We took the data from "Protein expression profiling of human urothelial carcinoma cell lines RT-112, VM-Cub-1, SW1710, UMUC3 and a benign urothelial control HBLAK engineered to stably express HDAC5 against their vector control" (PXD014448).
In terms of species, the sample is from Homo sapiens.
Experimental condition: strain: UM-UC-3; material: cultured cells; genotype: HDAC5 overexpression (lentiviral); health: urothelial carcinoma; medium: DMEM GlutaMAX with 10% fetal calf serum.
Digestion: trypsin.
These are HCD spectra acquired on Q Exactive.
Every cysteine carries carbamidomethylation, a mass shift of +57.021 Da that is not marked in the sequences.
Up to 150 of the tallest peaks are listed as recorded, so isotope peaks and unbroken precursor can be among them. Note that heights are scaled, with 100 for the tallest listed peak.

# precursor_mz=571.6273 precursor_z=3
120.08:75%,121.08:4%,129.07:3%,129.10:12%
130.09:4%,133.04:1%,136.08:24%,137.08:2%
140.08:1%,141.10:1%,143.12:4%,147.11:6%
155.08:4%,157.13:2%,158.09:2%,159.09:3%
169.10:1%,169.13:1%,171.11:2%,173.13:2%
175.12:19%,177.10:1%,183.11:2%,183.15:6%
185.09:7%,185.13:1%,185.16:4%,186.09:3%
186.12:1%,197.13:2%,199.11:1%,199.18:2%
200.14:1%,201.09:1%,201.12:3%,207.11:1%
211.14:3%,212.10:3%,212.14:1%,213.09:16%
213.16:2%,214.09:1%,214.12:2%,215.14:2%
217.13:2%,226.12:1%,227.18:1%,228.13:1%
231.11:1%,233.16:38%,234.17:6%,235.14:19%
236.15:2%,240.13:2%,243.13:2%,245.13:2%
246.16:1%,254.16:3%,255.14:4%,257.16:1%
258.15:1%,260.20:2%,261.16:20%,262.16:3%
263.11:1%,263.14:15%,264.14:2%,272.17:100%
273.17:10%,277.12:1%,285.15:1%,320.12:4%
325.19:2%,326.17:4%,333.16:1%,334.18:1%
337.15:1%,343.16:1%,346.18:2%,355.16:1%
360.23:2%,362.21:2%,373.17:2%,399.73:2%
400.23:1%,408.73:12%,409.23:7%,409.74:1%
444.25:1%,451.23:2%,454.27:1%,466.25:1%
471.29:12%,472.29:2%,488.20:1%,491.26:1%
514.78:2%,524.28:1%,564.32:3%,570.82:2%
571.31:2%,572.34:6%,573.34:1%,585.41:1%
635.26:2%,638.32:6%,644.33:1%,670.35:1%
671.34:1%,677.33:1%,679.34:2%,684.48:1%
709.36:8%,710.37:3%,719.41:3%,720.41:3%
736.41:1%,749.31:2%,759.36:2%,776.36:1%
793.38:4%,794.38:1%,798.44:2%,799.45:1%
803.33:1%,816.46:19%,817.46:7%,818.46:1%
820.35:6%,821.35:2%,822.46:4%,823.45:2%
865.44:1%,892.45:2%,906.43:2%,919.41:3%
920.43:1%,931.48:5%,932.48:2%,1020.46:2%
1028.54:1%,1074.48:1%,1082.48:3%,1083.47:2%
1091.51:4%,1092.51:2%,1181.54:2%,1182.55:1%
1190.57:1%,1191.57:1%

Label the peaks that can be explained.
175.12 y1 +R
272.17 y2 +P
644.33 y5 +EKD
759.36 y6 +D
906.43 y7 +F
1020.46 y8 +N
1091.51 y9 +A
1190.57 y10 +V
677.33 y11^2 +Y
261.16 b2 +FL
360.23 b3 +V
158.09 y1-17
254.16 y2-18
255.14 y2-17
1074.48 y9-17
1181.54 b10-17
233.16 a2
143.12 VA-28 internal
171.11 VA internal
185.09 DP-28 internal
185.16 LV-28 internal
186.09 AN internal
213.09 DP internal
213.16 LV internal
235.14 VY-28 internal
240.13 EK-18 internal
258.15 EK internal
263.14 VY internal
285.15 VAN internal
333.16 ANF internal
334.18 YVA internal
355.16 DEK-18 internal
362.21 VYV internal
373.17 DEK internal
488.20 DEKD internal
120.08 Imm-F
136.08 Imm-Y
121.08 Imm-F iso1
137.08 Imm-Y iso1
214.09 DP internal iso1
234.17 a2 iso1
236.15 VY-28 internal iso1
262.16 b2 iso1
264.14 VY internal iso1
273.17 y2 iso1
1092.51 y9 iso1
1182.55 b10-17 iso1
1191.57 y10 iso1

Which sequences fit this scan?
FLVYVANFDEKDPR
Match probability: 0.99

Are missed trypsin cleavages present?
The number of missed sites is 1: after K11.